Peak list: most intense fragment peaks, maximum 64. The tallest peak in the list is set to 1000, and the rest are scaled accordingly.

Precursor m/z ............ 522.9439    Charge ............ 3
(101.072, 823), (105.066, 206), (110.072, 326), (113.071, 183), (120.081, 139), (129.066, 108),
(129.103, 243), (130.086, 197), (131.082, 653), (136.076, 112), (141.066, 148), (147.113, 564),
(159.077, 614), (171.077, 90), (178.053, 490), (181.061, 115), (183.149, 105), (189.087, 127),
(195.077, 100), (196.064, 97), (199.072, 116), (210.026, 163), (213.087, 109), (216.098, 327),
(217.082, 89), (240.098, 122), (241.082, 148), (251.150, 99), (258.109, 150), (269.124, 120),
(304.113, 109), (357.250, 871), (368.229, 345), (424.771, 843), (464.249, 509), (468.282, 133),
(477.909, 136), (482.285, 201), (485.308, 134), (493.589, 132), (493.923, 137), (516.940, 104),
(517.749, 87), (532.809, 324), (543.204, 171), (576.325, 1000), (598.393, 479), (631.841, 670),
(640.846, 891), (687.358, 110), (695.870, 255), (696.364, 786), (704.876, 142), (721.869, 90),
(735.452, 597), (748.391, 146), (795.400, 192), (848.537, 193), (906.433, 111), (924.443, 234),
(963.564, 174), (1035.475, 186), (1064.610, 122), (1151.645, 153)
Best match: ASQESTDIHLQPLK
Est. probability: 99%
Elemental formula: C67H111N19O24 | Calculated mass: 1565.8049 Da | Backbone bonds with an ion: 12 of 13 | From protein: Zinc finger protein 397 (ZNF397, Q8NF99) | Residues: 158-171 | Species: Homo sapiens | Observed mass: 1565.810 Da | Stretches of unproven order: P12-L13
Interpreted peaks: 576.325 -> y10^2, 640.846 -> y11^2, 357.250 -> y3, 424.771 -> y7^2, 101.072 -> imm(Q), 696.364 -> y12-NH3^2, 631.841 -> y11-H2O^2, 131.082 -> a2, 159.077 -> b2, 735.452 -> y6, 147.113 -> y1, 598.393 -> y5, 368.229 -> y6^2, 216.098 -> internal-SQ, 110.072 -> imm(H), 532.809 -> y9^2, 695.870 -> y12-H2O^2, 129.103 -> y1-H2O, 482.285 -> y8^2, 130.086 -> y1-NH3, 848.537 -> y7, 963.564 -> y8, 1151.645 -> y10, 258.109 -> internal-QE, 141.066 -> b2-H2O, 748.391 -> y13^2, 704.876 -> y12^2, 485.308 -> y4, 468.282 -> y4-NH3, 189.087 -> internal-ST, 240.098 -> internal-QE-H2O, 1064.610 -> y9, 269.124 -> b3-H2O, 199.072 -> internal-ES-H2O, 304.113 -> internal-STD, 516.940 -> p-H2O^3, 251.150 -> internal-IH, 171.077 -> internal-ST-H2O, 217.082 -> internal-ES

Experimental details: This sample is of Homo sapiens origin. Conditions of this sample: strain: U2OS; material: cells; method: Q Exactive HF; fraction: F2. Protein cleavage by trypsin. Fragmentation type: HCD.